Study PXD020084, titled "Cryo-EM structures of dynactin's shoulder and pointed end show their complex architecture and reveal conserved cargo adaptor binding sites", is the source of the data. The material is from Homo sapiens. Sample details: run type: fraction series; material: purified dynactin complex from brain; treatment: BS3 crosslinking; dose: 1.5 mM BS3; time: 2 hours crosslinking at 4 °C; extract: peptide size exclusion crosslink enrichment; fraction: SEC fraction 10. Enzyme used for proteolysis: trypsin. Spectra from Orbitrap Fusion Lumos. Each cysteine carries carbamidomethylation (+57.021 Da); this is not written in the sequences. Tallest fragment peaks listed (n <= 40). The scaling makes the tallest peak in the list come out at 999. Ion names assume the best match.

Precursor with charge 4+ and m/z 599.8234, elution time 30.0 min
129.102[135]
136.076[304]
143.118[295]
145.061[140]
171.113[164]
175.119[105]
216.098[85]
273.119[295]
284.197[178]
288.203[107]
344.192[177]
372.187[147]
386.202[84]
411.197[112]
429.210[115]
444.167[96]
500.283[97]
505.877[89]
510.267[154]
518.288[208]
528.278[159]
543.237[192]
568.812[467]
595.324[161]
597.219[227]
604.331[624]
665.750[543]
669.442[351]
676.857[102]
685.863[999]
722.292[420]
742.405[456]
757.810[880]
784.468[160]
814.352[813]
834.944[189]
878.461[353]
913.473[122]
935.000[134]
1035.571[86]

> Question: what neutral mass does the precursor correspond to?
The value is 2395.264 Da, the product of (m/z − 1.00728) and 4.

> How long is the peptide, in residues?
It has 25 residues.

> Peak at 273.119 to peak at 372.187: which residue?
The spacing of 99.068 matches valine (V), whose residue mass is 99.068.

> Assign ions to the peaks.
685.863 y13++ | 604.331 y12++ | 568.812 y11++ | 742.405 y14++ | 878.461 y17++ | 669.442 y6 | 136.076 imm Y | 273.119 b4 | 518.288 y10++ | 834.944 y16++ | 344.192 a5 | 595.324 precursor-H2O++++ | 784.468 y7 | 528.278 b7 | 510.267 b7-H2O | 372.187 b5 | 145.061 b2 | 129.102 y1-H2O | 935.000 y18++ | 913.473 b11 | 429.210 b6 | 411.197 b6-H2O | 676.857 y13-H2O++ | 500.283 a7 | 1035.571 y10 | 216.098 b3 | 386.202 int. LSGQ

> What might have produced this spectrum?
SGAGVGVLSGQLYATGGHDGPLVRK (prob. 99%)

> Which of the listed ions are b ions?
b2, b3, b4, b5, b6, b7 and b11.

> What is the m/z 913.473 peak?
The peak at m/z 913.473 is the ion b11, which here means the first 11 residues (SGAGVGVLSGQ), charge 1+.

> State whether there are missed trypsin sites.
1, after R24.